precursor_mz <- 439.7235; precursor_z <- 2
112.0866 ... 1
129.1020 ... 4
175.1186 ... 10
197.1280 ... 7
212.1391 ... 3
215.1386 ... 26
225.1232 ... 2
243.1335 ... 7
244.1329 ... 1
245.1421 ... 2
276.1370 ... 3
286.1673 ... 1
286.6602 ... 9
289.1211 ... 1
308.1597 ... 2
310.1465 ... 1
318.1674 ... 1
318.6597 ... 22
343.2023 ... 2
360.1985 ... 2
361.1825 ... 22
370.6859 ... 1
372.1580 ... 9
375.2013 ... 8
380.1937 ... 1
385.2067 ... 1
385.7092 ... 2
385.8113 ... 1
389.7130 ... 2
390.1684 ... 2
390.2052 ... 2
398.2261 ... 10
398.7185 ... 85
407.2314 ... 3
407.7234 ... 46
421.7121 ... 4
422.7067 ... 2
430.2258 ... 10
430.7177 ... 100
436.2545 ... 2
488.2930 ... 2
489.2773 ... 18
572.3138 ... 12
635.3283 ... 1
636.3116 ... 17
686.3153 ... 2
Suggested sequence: EIM[+15.9949]KGQ[+0.9840]R
Confidence: 98%
Chemical formula: C35H63N11O13S | Calculated monoisotopic mass: 877.4328 Da | Precursor mass error: -0.3 ppm | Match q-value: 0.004 | Species: Escherichia coli | Precursor neutral mass: 877.432 Da
Labelled peaks: 112.0866 (immonium R-NH3) | 175.1186 (y1) | 215.1386 (a2) | 225.1232 (b2-H2O) | 243.1335 (b2) | 245.1421 (y4++) | 276.1370 (int. M[+15.9949]K) | 286.6602 (y5-CH4SO++) | 310.1465 (y5-NH3++) | 318.6597 (y5++) | 343.2023 (y6-CH4SO++) | 361.1825 (y3) | 372.1580 (b3-H2O) | 375.2013 (y6++) | 390.1684 (b3) | 407.7234 (precursor-CH4SO++) | 430.7177 (precursor-H2O++) | 489.2773 (y4) | 572.3138 (y5-CH4SO) | 636.3116 (y5) | 686.3153 (b6-H2O)

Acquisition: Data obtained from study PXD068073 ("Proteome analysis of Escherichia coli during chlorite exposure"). The origin of the sample is Escherichia coli. Proteins were proteolysed with trypsin. Note that the instrument was Orbitrap Astral.